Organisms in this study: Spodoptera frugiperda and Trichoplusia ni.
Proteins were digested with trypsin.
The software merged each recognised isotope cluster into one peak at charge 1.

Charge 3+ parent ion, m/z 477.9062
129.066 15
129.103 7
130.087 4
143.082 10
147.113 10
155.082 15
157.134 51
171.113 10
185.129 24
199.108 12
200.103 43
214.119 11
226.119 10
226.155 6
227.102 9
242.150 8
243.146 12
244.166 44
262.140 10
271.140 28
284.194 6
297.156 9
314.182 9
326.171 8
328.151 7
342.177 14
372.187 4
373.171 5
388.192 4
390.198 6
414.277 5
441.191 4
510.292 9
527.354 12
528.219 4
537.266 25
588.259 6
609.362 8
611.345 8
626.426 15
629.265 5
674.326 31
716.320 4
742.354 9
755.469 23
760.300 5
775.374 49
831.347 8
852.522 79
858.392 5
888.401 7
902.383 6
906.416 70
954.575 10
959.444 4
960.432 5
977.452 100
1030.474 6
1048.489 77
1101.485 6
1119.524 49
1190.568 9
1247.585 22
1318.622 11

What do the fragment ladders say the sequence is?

A neutral mass of 1430.697 Da follows from the precursor at m/z 477.9062 with charge 3+.

y series, read from the C-terminus, beginning at water plus a proton (19.018):
y1 147.113: +128.095 = K
y2 262.140: +115.027 = D
y3 390.198: +128.058 = Q
y4 537.266: +147.068 = F
y5 674.326: +137.060 = H
y6 775.374: +101.048 = T
y7 906.416: +131.042 = M
y8 977.452: +71.036 = A
y9 1048.489: +71.037 = A
y10 1119.524: +71.035 = A
y11 1190.568: +71.044 = A
y12 1247.585: +57.017 = G
y13 1318.622: +71.037 = A
Spacing between the final y ion and MH+: 113.08 = L/I

The b ions, taken from the N-terminus, build up from a proton (1.007):
b2 185.129: +184.122 = a gap that fits A + L/I (order open)
b3 242.150: +57.021 = G

Result: LAGAAAAMTHFQDK, 1430.698 Da (calculated). Telling L from I takes more than these masses.

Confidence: firm
Peak assignments:
y8	977.452
y9	1048.489
y7	906.416
a2	157.134
y6	775.374
y10	1119.524
int AGA	200.103
y5	674.326
int AGAA	271.140
y4	537.266
b2	185.129
y12	1247.585
int AG	129.066
y13	1318.622
int AAA	214.119
y2	262.140
int AA	143.082
y1	147.113
y11	1190.568
b3	242.150
y1-H2O	129.103
y7-H2O	888.401
y3	390.198
y9-H2O	1030.474
y3-NH3	373.171
y8-NH3	960.432
y6++	388.192
int HFQD	528.219
y1-NH3	130.087
y8-H2O	959.444
int AMTH	441.191
y3-H2O	372.187